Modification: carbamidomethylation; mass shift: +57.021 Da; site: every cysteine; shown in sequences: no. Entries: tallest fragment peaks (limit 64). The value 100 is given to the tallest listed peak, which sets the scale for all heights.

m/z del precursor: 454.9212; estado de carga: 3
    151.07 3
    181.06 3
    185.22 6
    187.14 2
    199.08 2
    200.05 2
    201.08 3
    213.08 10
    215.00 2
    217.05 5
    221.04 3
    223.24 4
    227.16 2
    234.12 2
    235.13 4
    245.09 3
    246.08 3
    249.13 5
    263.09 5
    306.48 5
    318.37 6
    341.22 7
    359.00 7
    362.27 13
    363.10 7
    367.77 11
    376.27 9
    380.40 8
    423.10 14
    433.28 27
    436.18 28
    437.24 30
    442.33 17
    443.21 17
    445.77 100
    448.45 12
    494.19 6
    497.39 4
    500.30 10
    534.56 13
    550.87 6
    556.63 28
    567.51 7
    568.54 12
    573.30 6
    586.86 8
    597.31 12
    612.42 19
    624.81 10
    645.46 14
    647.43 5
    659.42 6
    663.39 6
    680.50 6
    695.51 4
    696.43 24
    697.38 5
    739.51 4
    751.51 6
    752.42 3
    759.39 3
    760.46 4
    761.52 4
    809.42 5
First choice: IK(+4.03)EDNFFQVSK(+4.03) - 0.55; LIKHTSFSSDVK with an M+1 precursor - 0.05
Neutral mass: 1361.742 Da
Ions assigned (first sequence): y_1 = 151.07, b_6++ = 376.27, y_6++ = 380.40, y_7++ = 437.24, y_5 = 612.42, b_6 = 751.51, b_6 isotope = 752.42, y_6 = 759.39

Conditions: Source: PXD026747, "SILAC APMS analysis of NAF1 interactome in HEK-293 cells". Taxon: Homo sapiens. The sample: strain: Flp-In T-REx 293; material: cells; time: 3 h induction. Proteins were digested with trypsin. Data acquired on LTQ Orbitrap Elite. Fragments were measured at unit resolution, so match them within 0.5 m/z.